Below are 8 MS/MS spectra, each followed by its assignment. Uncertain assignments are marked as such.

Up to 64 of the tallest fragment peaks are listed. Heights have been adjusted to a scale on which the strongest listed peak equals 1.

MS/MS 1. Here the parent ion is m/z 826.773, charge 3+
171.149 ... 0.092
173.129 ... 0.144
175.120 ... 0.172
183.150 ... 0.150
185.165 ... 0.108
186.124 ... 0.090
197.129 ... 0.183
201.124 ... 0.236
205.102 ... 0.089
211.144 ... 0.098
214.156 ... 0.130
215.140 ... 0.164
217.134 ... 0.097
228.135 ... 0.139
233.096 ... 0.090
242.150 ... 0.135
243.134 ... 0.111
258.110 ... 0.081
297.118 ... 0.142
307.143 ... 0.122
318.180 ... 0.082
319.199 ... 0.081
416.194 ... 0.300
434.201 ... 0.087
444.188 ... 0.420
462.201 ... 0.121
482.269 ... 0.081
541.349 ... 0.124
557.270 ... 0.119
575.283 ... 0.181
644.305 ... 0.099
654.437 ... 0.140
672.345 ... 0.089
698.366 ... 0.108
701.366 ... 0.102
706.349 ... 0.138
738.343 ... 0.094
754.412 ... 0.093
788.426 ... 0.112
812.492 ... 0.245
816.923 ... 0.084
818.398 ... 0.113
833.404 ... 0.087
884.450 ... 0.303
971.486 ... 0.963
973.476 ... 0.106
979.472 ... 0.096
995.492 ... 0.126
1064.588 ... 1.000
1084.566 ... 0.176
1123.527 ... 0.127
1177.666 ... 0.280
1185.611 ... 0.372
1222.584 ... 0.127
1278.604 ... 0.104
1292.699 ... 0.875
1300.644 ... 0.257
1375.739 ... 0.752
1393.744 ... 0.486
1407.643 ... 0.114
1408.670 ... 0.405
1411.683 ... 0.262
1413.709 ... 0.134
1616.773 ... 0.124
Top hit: RTLVAIGTHDLDTISGPFTYTAK as its M+1 isotope
Estimated confidence: very high, 99%
Next best: none close
Annotation: 186.124 b3^2 | 197.129 internal-TL-H2O | 201.124 y2-NH3 | 215.140 internal-TL | 242.150 internal-AIG | 319.199 y3 | 482.269 y4 | 541.349 b5 | 654.437 b6 | 698.366 y13-H2O^2 | 788.426 b15-H2O^2 | 812.492 b8 | 833.404 y15^2 | 884.450 y8 | 971.486 y9 | 995.492 y19-H2O^2 | 1064.588 b10 | 1084.566 y10 | 1177.666 b11 | 1185.611 y11 | 1292.699 b12 | 1300.644 y12 | 1375.739 b13-H2O | 1393.744 b13 | 1413.709 y13

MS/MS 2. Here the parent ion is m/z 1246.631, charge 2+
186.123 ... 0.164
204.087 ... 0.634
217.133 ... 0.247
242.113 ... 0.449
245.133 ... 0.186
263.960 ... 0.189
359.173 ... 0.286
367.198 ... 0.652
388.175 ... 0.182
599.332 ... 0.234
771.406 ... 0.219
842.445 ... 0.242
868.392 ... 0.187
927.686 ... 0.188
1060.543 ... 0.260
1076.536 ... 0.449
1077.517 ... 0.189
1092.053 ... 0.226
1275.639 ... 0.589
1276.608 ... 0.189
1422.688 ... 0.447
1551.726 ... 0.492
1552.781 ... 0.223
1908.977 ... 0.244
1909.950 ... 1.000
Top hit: LLDPGSPFLEFSQFAAYQLYGK as its M+1 isotope
Estimated confidence: high, 90%
Next best: none close
Annotation: 186.123 y2-H2O | 242.113 internal-PGS | 367.198 y3 | 771.406 y6 | 842.445 y7 | 1060.543 y9 | 1275.639 y11 | 1422.688 y12 | 1551.726 y13 | 1908.977 y16

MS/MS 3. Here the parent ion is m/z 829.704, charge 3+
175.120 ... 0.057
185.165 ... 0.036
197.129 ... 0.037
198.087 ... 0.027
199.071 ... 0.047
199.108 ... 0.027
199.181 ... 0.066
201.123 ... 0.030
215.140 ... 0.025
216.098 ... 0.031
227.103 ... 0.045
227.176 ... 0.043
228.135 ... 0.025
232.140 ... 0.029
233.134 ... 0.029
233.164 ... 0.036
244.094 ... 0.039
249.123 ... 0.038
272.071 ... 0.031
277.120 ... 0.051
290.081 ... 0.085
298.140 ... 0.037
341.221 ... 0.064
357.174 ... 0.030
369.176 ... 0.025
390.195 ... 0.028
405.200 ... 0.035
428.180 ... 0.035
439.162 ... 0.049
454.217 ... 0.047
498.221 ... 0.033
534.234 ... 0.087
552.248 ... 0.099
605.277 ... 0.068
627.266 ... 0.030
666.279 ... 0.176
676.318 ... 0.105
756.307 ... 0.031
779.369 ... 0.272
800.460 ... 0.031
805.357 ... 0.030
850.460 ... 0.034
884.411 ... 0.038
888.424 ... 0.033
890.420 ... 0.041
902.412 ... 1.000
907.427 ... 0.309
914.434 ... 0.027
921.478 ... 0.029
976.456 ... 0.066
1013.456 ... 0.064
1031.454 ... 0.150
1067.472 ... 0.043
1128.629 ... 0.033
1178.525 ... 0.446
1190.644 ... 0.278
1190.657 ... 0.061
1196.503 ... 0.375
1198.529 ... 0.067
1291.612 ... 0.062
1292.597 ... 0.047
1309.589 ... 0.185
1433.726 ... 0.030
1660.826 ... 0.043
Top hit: [Carbamyl]-EEHLNIQC[Carbamidomethyl]EIFEPEAAEEEK
Estimated confidence: high, 85%
Next best: none close
Annotation: 199.108 internal-EP-CO | 227.103 internal-EP | 228.135 internal-LN | 249.123 internal-FE-CO | 272.071 internal-C[Carbamidomethyl]E-H2O | 277.120 internal-FE | 290.081 internal-C[Carbamidomethyl]E | 298.140 internal-PEA | 341.221 internal-LNI | 369.176 internal-PEAA | 390.195 b6^2 | 405.200 y3 | 439.162 b3 | 454.217 b7^2 | 498.221 internal-PEAAE | 534.234 y4 | 552.248 b4 | 605.277 y5 | 627.266 internal-PEAAEE | 666.279 b5 | 676.318 y6 | 779.369 b6 | 805.357 y7 | 884.411 y8-H2O | 902.412 y8 | 907.427 b7 | 1013.456 y9-H2O | 1031.454 y9 | 1067.472 b8 | 1178.525 y10 | 1196.503 b9 | 1291.612 y11 | 1309.589 b10

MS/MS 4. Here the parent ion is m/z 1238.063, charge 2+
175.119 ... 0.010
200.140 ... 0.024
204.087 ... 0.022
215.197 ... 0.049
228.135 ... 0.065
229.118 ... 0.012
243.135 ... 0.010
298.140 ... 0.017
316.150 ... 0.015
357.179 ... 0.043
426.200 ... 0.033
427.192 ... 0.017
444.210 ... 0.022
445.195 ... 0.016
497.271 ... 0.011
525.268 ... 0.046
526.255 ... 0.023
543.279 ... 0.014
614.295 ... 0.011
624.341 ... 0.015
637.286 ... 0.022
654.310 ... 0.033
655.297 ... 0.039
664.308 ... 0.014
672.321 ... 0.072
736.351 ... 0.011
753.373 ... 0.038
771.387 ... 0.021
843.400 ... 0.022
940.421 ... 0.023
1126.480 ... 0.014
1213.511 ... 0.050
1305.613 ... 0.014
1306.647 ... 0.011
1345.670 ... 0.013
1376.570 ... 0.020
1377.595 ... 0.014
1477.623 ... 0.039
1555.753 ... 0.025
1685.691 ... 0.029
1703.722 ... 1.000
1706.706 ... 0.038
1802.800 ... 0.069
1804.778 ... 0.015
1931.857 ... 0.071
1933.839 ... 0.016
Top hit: NLESVEVPETYSGEFEC[Carbamidomethyl]ELSR as its M+1 isotope
Estimated confidence: very high, 99%
Next best: none close
Annotation: 175.119 y1 | 200.140 a2 | 228.135 b2 | 229.118 internal-VE | 243.135 internal-LE | 298.140 internal-ESV-H2O | 316.150 internal-ESV | 357.179 b3 | 426.200 b4-H2O | 444.210 b4 | 445.195 internal-ESVE | 525.268 b5-H2O | 526.255 b5-NH3 | 543.279 b5 | 654.310 b6-H2O | 655.297 b6-NH3 | 664.308 y5 | 672.321 b6 | 753.373 b7-H2O | 771.387 b7 | 940.421 y7 | 1126.480 y9 | 1213.511 y10 | 1376.570 y11 | 1477.623 y12 | 1685.691 y14-H2O | 1703.722 y14 | 1802.800 y15 | 1931.857 y16

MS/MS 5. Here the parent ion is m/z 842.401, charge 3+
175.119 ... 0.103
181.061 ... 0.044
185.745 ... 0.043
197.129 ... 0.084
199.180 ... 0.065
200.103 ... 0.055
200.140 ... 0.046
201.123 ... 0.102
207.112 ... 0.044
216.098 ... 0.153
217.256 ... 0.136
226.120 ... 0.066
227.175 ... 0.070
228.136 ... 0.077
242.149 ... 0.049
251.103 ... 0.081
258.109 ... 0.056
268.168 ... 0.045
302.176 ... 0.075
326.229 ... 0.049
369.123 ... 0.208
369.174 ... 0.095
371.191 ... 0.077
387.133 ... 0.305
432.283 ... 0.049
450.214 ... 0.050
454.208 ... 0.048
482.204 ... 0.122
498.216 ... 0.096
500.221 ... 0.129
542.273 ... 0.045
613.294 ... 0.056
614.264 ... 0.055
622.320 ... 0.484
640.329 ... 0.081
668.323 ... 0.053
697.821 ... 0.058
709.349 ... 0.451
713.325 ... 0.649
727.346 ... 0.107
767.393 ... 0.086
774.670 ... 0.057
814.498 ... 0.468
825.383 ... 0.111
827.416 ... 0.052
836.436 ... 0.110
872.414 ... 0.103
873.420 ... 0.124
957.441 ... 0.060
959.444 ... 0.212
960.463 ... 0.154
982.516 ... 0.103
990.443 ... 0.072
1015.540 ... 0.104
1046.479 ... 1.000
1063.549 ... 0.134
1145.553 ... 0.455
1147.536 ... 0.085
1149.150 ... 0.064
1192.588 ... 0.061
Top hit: C[Pyro-carbamidomethyl]VGSLNVGPVDGEIVSSYSPGSSFK
Estimated confidence: very low, 35%
Next best: none close
Annotation: 197.129 internal-PV | 200.140 internal-LN-CO | 201.123 internal-SL | 228.136 internal-LN | 251.103 internal-SY | 369.123 b4-H2O | 369.174 internal-GPVD | 387.133 b4 | 482.204 b5-H2O | 498.216 internal-PVDGE | 500.221 b5 | 614.264 b6 | 622.320 y6 | 709.349 y7 | 713.325 b7 | 872.414 y8 | 959.444 y9 | 1046.479 y10 | 1145.553 y11

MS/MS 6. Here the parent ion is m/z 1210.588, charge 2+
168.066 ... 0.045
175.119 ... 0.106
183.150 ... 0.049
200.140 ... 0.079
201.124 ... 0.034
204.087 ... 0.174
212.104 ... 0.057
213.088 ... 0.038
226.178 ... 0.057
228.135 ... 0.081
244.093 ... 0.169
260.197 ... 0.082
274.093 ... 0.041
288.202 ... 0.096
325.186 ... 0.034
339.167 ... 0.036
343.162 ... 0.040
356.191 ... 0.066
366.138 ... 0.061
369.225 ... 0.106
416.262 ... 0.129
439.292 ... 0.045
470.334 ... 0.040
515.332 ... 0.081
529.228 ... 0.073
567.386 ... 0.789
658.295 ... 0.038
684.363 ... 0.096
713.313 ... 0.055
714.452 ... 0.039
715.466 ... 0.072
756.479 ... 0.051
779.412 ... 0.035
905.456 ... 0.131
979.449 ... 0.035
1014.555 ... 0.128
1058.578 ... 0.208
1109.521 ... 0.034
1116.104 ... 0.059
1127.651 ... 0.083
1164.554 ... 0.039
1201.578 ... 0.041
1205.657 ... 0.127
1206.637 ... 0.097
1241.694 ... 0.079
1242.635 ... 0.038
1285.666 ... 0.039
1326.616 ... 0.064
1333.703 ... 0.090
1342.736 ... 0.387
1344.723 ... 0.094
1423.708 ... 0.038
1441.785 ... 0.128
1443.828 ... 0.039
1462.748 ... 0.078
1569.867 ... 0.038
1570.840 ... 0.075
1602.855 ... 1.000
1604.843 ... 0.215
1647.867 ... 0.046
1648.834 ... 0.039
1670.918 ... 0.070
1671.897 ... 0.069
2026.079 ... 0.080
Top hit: DQVGEENWQQFSEQFPPILK as its M+1 isotope
Estimated confidence: high, 90%
Next best: DQVGEENWQ[Deamidated]QFSEQFPPILK [very low, 5%]
Annotation (top candidate): 244.093 b2 | 260.197 y2 | 343.162 b3 | 470.334 y4 | 529.228 b5 | 567.386 y5 | 714.452 y6 | 1058.578 y9 | 1201.578 parent-NH3^2 | 1205.657 y10 | 1333.703 y11 | 1647.867 y13

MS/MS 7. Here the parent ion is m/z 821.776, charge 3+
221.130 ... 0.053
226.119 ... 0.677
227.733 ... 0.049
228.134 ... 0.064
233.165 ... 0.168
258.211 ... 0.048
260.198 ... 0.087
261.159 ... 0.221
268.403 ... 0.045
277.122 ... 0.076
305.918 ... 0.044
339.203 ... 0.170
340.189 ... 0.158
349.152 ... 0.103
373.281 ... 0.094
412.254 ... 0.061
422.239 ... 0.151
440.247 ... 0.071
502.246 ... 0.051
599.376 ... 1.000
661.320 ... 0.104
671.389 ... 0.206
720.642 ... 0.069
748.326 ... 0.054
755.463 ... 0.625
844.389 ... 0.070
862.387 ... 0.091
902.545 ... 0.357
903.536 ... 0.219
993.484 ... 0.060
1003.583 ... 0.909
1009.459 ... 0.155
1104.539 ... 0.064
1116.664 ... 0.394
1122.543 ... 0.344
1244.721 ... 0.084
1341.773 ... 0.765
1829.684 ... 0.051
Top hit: LFEN[Deamidated]GVSFNIPQITFGVPELLK
Estimated confidence: high, 90%
Next best: none close
Annotation: 226.119 internal-PQ | 228.134 internal-NI | 233.165 a2 | 260.198 y2 | 261.159 b2 | 339.203 internal-IPQ | 340.189 internal-PEL | 349.152 internal-SFN | 373.281 y3 | 440.247 internal-PQIT | 599.376 y5 | 661.320 b6 | 671.389 y12^2 | 755.463 y7 | 1003.583 y9 | 1009.459 b9 | 1104.539 b10-H2O | 1116.664 y10 | 1122.543 b10 | 1244.721 y11 | 1341.773 y12

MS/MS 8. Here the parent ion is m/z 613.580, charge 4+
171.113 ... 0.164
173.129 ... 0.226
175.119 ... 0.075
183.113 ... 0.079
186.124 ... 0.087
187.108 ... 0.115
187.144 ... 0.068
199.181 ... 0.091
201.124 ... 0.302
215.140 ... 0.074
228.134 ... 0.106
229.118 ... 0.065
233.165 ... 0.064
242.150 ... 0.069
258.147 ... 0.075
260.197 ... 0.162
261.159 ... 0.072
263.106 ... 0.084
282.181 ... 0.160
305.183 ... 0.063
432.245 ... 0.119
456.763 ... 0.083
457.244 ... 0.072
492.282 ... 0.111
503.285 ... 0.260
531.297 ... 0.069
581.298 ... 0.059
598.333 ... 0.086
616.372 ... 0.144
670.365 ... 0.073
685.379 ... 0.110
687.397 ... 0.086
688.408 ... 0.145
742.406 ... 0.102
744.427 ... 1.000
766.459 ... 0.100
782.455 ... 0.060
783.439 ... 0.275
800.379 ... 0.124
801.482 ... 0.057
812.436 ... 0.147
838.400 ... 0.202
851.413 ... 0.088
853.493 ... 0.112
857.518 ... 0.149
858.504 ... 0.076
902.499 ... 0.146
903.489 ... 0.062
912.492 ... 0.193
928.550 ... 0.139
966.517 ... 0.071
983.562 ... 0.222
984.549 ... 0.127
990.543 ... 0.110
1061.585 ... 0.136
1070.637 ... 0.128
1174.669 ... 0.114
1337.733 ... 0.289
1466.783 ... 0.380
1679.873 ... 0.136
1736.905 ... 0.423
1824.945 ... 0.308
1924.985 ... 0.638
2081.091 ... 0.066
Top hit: ISVAGVTSGNVEYLAHAIHQVTK[Carbamidomethyl]
Estimated confidence: moderate, 70%
Next best: none close
Annotation: 171.113 internal-VA | 173.129 a2 | 183.113 b2-H2O | 186.124 y1-H2O | 187.108 y1-NH3 | 201.124 b2 | 228.134 internal-QV | 229.118 internal-VE | 258.147 y4-NH3^2 | 282.181 b3-H2O | 305.183 y2 | 531.297 y9^2 | 782.455 y6 | 783.439 y13^2 | 853.493 y7 | 912.492 y16^2 | 990.543 y8 | 1061.585 y9 | 1174.669 y10 | 1337.733 y11 | 1466.783 y12 | 1679.873 y14 | 1736.905 y15 | 1924.985 y17 | 2081.091 y19

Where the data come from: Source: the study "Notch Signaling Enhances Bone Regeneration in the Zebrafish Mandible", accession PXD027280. The sample was taken from Danio rerio. Digestion: trypsin. Acquired on Q Exactive HF. Fragment m/z values are singly charged equivalents where a charge could be assigned, and as recorded otherwise.